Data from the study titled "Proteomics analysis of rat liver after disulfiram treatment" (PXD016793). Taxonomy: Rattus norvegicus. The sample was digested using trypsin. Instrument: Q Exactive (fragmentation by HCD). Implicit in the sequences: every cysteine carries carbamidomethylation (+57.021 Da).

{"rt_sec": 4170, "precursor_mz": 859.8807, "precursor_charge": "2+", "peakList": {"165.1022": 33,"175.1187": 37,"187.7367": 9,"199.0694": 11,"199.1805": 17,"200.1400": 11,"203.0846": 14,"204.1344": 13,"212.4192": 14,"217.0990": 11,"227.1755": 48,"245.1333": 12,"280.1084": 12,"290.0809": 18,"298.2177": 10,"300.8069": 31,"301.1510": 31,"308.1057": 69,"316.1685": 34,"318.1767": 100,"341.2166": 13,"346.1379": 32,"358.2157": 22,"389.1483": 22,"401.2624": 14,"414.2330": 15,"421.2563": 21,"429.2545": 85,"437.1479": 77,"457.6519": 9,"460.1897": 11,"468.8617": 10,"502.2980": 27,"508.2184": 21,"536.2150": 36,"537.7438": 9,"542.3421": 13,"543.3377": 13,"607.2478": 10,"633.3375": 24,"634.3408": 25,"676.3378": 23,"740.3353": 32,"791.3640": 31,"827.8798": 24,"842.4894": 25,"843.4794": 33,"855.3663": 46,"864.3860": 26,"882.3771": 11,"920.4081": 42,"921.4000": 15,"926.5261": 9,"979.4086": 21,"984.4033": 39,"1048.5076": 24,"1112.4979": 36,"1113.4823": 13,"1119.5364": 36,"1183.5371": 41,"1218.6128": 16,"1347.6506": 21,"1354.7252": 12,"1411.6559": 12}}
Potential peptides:
  FCEVAKEN(+0.98)GM(+15.99)DVFR - 0.99
Mods: deamidation on N8 and oxidation on M10
Theoretical neutral mass: 1717.7440 Da
Precursor mass error: +1.7 ppm
Cleavages seen: 9 of 13
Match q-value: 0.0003
Protein match: Pyruvate carboxylase, mitochondrial (Pc, P52873)
Location: 662-675
Protein's organism: Rattus norvegicus
Residues whose order the peaks leave open: F1-C2, G9-D11, V12-F13
Fragment assignments:
- 437.1479: b3
- 308.1057: b2
- 855.3663: y7
- 920.4081: y8-CH4SO
- 1183.5371: y10
- 984.4033: y8
- 175.1187: y1
- 1112.4979: y9
- 1119.5364: y10-CH4SO
- 536.2150: b4
- 740.3353: y6
- 791.3640: y7-CH4SO
- 864.3860: b7
- 827.8798: precursor-CH4SO²⁺
- 1048.5076: y9-CH4SO
- 676.3378: y6-CH4SO
- 389.1483: internal CEV
- 979.4086: b8
- 1347.6506: y12-CH4SO
- 421.2563: y3
- 508.2184: a4
- 1218.6128: y11-CH4SO
- 1411.6559: y12
- 280.1084: a2
- 607.2478: b5